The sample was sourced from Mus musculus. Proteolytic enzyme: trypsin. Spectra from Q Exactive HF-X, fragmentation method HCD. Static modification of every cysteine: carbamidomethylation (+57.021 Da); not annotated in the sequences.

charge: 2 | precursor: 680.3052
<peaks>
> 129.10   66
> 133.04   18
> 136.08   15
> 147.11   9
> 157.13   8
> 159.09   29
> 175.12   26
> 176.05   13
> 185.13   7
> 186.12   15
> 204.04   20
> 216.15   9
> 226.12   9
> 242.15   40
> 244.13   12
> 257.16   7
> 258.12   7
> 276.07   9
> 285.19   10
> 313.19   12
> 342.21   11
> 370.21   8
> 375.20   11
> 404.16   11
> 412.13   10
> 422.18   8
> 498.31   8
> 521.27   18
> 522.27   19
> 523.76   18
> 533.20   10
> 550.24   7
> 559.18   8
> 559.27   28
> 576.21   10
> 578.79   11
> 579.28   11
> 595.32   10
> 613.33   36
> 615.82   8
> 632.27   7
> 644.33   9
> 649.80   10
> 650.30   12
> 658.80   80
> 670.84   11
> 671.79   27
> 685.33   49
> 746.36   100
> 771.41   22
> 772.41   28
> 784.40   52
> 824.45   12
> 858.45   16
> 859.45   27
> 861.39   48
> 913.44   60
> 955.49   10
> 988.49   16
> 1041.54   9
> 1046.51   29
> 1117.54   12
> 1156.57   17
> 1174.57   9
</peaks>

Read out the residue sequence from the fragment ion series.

Taking the precursor at m/z 680.3052 with its charge of 2+, we get a neutral mass of 1358.596 Da.

We read the y series from the C-terminus, starting from water plus a proton (19.018):
y1 175.12: +156.10 = R
y3 375.20: +200.08 = a gap that could be A + E
y4 522.27: +147.07 = F
y5 685.33: +163.06 = Y
y6 784.40: +99.07 = V
y7 913.44: +129.04 = E
y8 1041.54: +128.10 = K
y9 1156.57: +115.03 = D
Step from the final y ion to the whole peptide (MH+): 203.03 = C(+57.02) with the terminal +43.01

We read the b series from the N-terminus, starting from a proton (1.007):
b1 204.04: +203.03 = C(+57.02) with the terminal +43.01
b(n) 576.21: +372.17 = a mass that would fit W + W

Putting the steps together: [Carbamyl]-CDKEVYF<gap 200.08>R. This is not a full sequence.

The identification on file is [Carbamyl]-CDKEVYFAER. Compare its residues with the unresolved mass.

The gap of 200.08 is AE, calculated 200.080.
Its calculated mass is 1358.593 Da, and the precursor gives 1358.596.

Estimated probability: 90%
What each peak is: 175.12 is y1, 375.20 is y3, 522.27 is y4, 685.33 is y5, 784.40 is y6, 913.44 is y7, 1041.54 is y8, 521.27 is y8^2+, 1156.57 is y9, 578.79 is y9^2+, 204.04 is b1, 576.21 is b4, 559.18 is b4-17, 176.05 is a1, 671.79 is precursor-17^2+, 133.04 is imm C(cam), 136.08 is imm Y